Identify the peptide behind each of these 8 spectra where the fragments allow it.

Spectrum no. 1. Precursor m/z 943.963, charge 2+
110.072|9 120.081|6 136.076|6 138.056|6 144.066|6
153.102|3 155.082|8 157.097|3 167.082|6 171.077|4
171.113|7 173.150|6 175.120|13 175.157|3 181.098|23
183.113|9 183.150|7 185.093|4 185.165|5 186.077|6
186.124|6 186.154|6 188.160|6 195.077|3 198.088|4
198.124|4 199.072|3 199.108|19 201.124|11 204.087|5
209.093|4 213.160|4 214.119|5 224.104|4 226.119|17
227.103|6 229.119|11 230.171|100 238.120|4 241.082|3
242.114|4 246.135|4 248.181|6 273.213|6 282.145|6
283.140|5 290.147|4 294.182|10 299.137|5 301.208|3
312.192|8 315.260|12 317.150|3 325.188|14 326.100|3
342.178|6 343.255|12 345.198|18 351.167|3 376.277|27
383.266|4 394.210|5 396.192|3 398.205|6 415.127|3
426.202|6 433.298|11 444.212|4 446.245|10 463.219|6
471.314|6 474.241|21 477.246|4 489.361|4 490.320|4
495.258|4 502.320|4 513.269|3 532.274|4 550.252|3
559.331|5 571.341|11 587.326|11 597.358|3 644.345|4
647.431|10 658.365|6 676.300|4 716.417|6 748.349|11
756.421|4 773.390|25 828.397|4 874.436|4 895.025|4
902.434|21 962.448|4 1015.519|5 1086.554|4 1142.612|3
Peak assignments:
- tag ion, 230.17
- y1, 376.28
- b5, 773.39
- b6, 902.43
- b2, 474.24
- b1, 345.20
- b3, 587.33
- y2, 433.30
- a2, 446.25
- b4, 658.37
- a3, 559.33
- b7, 1015.52
- b8, 1086.55
- y3-H3PO4, 502.32
- a6, 874.44
Possible sequences: {"(+229.16)-DELADEIANSS(+79.97)GK(+229.16)": "50%", "(+229.16)-DELADEIANS(+79.97)SGK(+229.16)": "50%"}
The doubt is over which residue is modified.

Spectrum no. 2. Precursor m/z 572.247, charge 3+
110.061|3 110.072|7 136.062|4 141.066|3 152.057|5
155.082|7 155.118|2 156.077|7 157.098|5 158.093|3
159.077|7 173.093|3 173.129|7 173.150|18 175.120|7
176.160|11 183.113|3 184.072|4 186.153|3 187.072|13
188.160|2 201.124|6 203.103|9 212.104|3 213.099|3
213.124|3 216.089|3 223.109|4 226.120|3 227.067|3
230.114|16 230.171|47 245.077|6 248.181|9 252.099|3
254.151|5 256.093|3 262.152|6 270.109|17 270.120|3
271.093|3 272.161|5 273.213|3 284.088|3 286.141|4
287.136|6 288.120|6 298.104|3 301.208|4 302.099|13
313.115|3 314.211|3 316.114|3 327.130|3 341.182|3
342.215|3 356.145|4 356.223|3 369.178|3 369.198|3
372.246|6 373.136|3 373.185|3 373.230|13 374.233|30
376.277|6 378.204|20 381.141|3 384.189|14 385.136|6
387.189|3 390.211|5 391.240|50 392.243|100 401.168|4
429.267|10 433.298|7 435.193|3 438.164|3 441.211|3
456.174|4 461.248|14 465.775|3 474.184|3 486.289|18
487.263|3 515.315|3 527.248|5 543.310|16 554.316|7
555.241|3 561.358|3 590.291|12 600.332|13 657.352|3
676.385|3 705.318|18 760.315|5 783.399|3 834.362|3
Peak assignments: nothing assigned
Possible sequences: unknown

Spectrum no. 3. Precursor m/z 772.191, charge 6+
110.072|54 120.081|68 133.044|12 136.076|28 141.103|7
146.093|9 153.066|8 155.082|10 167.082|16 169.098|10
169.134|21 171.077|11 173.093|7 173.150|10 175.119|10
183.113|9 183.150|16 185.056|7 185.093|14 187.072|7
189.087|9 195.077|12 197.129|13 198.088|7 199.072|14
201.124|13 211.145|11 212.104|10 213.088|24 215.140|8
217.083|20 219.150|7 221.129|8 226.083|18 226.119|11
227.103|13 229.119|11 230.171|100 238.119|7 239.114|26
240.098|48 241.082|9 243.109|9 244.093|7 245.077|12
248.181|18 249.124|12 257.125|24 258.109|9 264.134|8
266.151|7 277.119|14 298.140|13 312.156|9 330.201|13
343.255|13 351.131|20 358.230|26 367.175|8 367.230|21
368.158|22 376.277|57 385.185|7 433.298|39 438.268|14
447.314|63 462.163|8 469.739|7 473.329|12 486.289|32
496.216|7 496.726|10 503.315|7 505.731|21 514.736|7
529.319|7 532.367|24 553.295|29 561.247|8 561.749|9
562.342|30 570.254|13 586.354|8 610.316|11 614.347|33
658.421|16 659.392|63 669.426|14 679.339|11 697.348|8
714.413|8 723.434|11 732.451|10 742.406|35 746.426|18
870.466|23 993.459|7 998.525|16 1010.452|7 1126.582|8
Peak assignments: nothing assigned
Possible sequences: none found

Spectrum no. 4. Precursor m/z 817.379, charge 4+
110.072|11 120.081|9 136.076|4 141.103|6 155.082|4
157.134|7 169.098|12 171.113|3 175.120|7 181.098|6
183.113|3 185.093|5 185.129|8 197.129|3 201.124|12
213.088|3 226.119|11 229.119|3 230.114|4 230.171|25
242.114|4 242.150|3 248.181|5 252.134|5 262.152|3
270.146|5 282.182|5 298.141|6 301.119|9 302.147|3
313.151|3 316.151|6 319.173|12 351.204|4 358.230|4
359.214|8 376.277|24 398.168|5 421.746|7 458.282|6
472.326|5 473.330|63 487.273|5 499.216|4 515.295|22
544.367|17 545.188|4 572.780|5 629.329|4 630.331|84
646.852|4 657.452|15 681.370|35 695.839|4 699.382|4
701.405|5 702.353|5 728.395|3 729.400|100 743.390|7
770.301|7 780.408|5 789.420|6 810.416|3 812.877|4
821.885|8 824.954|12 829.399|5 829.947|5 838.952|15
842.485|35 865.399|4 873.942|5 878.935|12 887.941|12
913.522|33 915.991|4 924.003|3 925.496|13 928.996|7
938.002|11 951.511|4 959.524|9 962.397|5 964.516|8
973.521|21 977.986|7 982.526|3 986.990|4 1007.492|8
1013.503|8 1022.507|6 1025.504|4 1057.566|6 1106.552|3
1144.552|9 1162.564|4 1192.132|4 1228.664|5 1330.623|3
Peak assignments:
- b5, 729.40
- b4, 630.33
- b6, 842.49
- y7-H3PO4, 681.37
- b7, 913.52
- tag ion, 230.17
- y3, 319.17
- immonium H, 110.07
- b1, 359.21
- y1, 175.12
- b2, 458.28
- internal LSD-H2O, 298.14
- internal LSD, 316.15
- a5, 701.41
- b10, 1228.66
- internal PSGAAD, 499.22
- y10-H3PO4, 1025.50
- internal PSG, 242.11
- y11-H3PO4, 1162.56
- precursor-H2O++++, 812.88
- y8-H3PO4, 810.42
- y3-NH3, 302.15
- y2, 262.15
- internal PSGA, 313.15
Possible sequences: {"(+229.16)-EVGDVIALSDIS(+79.97)PSGAADHSQEPS(+79.97)PVGSR": "75%", "(+229.16)-EVGDVIALSDISPS(+79.97)GAADHSQEPS(+79.97)PVGSR": "15%"}
The doubt is over which residue is modified.

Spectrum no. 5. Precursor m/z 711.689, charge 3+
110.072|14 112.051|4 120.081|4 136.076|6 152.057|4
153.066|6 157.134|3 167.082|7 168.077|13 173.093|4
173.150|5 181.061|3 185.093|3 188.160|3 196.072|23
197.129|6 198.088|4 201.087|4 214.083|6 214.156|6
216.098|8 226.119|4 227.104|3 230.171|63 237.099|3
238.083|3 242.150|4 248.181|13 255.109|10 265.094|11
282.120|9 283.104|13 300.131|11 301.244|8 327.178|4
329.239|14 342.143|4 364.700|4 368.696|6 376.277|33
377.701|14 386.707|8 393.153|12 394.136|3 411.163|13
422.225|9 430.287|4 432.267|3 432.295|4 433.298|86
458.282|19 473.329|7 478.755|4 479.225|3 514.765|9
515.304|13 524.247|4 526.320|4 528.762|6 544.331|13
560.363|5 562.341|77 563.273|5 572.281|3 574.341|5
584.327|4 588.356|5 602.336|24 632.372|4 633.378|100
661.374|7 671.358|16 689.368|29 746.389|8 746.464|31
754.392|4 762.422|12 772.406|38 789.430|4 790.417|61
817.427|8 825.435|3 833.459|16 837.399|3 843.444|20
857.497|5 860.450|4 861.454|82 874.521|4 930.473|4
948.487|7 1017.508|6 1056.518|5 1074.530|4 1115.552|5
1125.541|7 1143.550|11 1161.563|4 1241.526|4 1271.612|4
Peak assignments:
- y4, 633.38
- y2, 433.30
- b7, 861.45
- y3, 562.34
- tag ion, 230.17
- b6, 790.42
- b6-H2O, 772.41
- y1, 376.28
- y5, 746.46
- b5, 689.37
- b4, 602.34
- b7-H2O, 843.44
- b2, 458.28
- b5-H2O, 671.36
- a7, 833.46
- b1, 329.24
- y3-H2O, 544.33
- b3, 515.30
- a6, 762.42
- a1, 301.24
- internal SQ, 216.10
- b8, 948.49
- a5, 661.37
- internal QL-CO, 214.16
- b9-H3PO4, 1017.51
- y6-NH3, 857.50
- a4, 574.34
- b10-H3PO4, 1074.53
- internal SQ-H2O, 198.09
- internal TA, 173.09
- y6, 874.52
- b4-H2O, 584.33
- b8-H2O, 930.47
- internal QL, 242.15
- b11-H2O, 1241.53
- b11-H3PO4, 1161.56
- a2, 430.29
- internal AE, 201.09
Possible sequences: {"(+229.16)-VEGSSTASS(+79.97)GSQLAEGK(+229.16)": "70%", "(+229.16)-VEGSSTASSGS(+79.97)QLAEGK(+229.16)": "20%", "(+229.16)-VEGSSTAS(+79.97)SGSQLAEGK(+229.16)": "5%"}
The doubt is over which residue is modified.

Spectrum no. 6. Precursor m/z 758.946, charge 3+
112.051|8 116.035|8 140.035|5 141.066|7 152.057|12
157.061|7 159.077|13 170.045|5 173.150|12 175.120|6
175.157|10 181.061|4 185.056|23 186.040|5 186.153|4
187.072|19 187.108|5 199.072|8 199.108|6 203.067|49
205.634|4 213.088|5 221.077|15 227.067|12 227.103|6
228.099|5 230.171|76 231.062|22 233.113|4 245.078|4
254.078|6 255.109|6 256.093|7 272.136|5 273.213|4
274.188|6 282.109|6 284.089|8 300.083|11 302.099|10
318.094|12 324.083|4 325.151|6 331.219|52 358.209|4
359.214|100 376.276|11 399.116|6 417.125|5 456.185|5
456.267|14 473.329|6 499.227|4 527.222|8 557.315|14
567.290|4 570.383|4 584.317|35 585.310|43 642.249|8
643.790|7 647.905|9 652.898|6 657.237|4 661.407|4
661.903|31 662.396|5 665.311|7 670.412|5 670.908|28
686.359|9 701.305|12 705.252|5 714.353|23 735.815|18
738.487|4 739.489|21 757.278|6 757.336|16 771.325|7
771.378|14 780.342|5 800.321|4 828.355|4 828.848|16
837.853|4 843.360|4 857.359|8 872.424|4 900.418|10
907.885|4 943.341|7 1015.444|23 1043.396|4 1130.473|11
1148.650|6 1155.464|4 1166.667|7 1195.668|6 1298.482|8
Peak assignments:
- b1, 359.21
- tag ion, 230.17
- a1, 331.22
- y2-H2O, 203.07
- b3, 585.31
- b4, 714.35
- b7, 1015.44
- b11-H3PO4++, 735.82
- y2, 221.08
- a3, 557.32
- b5, 771.38
- b2, 456.27
- y3-H2O, 318.09
- b10++, 701.31
- b8, 1130.47
- b6, 900.42
- internal GED, 302.10
- a4, 686.36
- internal GED-H2O, 284.09
- b9++, 643.79
- internal GEDD, 417.13
- a6, 872.42
- b13-H3PO4++, 828.36
- internal PEEGED, 657.24
Possible sequences: {"(+229.16)-EPEEGEDDRDS(+79.97)ANGEDDS": "90%"}

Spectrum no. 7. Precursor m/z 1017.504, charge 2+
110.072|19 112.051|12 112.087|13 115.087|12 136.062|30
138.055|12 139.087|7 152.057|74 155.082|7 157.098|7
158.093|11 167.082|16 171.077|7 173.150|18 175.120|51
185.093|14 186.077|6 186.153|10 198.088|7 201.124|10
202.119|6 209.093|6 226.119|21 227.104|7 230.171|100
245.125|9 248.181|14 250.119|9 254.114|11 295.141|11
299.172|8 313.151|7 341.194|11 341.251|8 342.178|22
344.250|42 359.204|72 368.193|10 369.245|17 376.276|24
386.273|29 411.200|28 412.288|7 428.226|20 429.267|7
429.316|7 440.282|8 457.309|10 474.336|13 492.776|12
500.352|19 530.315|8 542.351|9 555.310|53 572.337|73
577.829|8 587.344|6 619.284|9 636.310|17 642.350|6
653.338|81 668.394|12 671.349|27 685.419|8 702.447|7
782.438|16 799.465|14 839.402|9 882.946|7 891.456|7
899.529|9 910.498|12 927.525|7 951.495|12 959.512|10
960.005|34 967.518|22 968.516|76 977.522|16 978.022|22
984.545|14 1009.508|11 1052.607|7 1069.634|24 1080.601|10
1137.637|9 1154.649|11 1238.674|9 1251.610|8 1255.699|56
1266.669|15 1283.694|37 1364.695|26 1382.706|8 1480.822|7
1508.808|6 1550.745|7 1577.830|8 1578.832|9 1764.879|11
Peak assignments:
- tag ion, 230.17
- y6-H3PO4, 653.34
- precursor-H3PO4++, 968.52
- b3, 572.34
- y3, 359.20
- a10, 1255.70
- b3-NH3, 555.31
- y1, 175.12
- b10, 1283.69
- b1, 386.27
- y13-H3PO4, 1364.70
- y3-NH3, 342.18
- b7-NH3, 967.52
- internal PQ, 226.12
- y4-H3PO4, 428.23
- b5-NH3, 782.44
- internal PS-H2O, 167.08
- b10-NH3, 1266.67
- internal PS, 185.09
- b7, 984.55
- b5, 799.47
- immonium R-NH3, 112.09
- b6-NH3, 910.50
- b4-NH3, 668.39
- y1-NH3, 158.09
- y3-H2O, 341.19
- y10-H3PO4, 1009.51
- b9, 1154.65
- b2, 457.31
- b8-NH3, 1080.60
- y8-H3PO4, 839.40
- a6, 899.53
- y2-NH3, 245.13
- b13-H3PO4 iso1, 1578.83
- b9++, 577.83
- internal QGI, 299.17
- b13-H3PO4, 1577.83
- y12-H3PO4, 1251.61
- b2-NH3, 440.28
- b4, 685.42
- a12, 1480.82
- internal PS-CO, 157.10
- internal EP, 227.10
- a2, 429.32
- b6, 927.53
- internal EP-H2O, 209.09
- b10++, 642.35
- b12, 1508.81
Possible sequences: {"(+229.16)-RADLNQGIGEPQS(+79.97)PSR": "99%"}

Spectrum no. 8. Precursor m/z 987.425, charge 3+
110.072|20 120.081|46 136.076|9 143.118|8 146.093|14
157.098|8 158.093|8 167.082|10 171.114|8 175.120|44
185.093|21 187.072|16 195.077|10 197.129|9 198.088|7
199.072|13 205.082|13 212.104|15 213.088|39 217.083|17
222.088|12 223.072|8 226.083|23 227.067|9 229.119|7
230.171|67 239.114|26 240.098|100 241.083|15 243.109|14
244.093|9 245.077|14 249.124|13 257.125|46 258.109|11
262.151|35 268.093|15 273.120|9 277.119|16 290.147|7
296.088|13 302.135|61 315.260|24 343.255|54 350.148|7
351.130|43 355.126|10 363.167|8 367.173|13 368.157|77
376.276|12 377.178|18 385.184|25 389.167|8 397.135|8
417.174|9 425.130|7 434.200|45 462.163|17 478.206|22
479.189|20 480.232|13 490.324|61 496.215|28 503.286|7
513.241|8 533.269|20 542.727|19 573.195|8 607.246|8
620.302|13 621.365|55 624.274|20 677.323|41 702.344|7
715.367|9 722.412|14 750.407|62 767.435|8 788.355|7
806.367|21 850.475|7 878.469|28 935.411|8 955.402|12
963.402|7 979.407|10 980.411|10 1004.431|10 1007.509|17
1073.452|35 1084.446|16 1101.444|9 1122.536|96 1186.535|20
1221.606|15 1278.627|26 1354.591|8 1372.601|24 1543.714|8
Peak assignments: nothing assigned
Possible sequences: unknown

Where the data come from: The sample is from Mus musculus. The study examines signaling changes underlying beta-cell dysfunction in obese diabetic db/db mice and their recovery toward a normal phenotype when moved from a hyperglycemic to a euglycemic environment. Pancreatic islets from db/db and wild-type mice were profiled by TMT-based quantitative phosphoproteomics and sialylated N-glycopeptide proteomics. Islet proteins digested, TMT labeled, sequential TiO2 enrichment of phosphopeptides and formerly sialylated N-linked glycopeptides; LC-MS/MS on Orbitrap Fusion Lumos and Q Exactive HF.